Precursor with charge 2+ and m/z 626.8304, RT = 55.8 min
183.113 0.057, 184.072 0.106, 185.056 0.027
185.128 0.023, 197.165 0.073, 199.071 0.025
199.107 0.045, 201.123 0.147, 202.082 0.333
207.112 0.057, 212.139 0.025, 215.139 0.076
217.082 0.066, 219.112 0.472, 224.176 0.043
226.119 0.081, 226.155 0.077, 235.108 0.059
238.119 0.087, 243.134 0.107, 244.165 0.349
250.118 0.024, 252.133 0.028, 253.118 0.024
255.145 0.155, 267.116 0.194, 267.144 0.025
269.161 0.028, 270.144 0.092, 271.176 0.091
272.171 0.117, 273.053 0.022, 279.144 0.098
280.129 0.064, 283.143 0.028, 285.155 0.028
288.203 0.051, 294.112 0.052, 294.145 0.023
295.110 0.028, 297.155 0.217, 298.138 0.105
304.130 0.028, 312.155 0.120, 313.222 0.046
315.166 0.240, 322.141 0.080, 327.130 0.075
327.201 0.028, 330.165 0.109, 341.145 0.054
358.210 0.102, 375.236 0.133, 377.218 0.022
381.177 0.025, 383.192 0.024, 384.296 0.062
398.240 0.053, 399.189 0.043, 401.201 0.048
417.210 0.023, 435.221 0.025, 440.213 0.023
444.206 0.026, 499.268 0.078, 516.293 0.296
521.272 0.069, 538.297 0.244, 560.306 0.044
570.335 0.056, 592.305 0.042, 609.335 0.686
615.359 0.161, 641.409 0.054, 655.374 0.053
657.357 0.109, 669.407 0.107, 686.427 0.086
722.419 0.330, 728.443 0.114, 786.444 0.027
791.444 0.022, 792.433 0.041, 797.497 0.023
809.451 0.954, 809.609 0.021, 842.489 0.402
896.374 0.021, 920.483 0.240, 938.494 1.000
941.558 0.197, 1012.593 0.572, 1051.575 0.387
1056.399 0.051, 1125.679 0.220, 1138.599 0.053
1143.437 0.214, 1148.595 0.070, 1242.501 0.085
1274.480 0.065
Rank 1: NSLESIAYSLR 99%
Molecular formula: C54H89N15O19
Precursor error: +0.3 ppm
Intensity explained: 52%
From protein: Glucose-regulated protein 78 (LMXM_28_1200, E9AZT9)
Residues: 569-579
Neutral mass: 1251.646 Da
Residues the ladder does not order: L10-R11
Fragment matches: y(8) 938.494; y(7) 809.451; y(5) 609.335; y(9) 1051.575; b(2) 202.082; y(6) 722.419; y(4) 538.297; b(3) 315.166; y(8)-H2O 920.483; b(3)-H2O 297.155; int SL 201.123; y(3) 375.236; int SLE-H2O 312.155; int SLE 330.165; int LE 243.134; b(2)-H2O 184.072; b(3)-NH3 298.138; y(3)-NH3 358.210; y(2)-NH3 271.176; int AYS 322.141; int LE-CO 215.139; y(4)-NH3 521.272; int ES 217.082; int AY 235.108; int AY-CO 207.112; int SL-H2O 183.113; y(10) 1138.599; y(2) 288.203; int ESIA 401.201; y(5)-NH3 592.305; int AYS-H2O 304.130; b(2)-NH3 185.056; b(4) 444.206; int SIAY 435.221; int ES-H2O 199.071; int IA 185.128; y(7)-H2O 791.444

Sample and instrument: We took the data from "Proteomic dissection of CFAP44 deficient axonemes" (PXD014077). The sample material stems from Leishmania mexicana MHOM/GT/2001/U1103. The sample: strain: MHOM/GT/2001/U1103 Cas9 T7; material: flagellar skeletons (axonemes) of promastigotes; genotype: parental (Cas9 T7); extract: detergent- and salt-insoluble flagellar skeleton fraction. Enzyme: trypsin. Mass spectrometer: Q Exactive. Fragmentation method: HCD.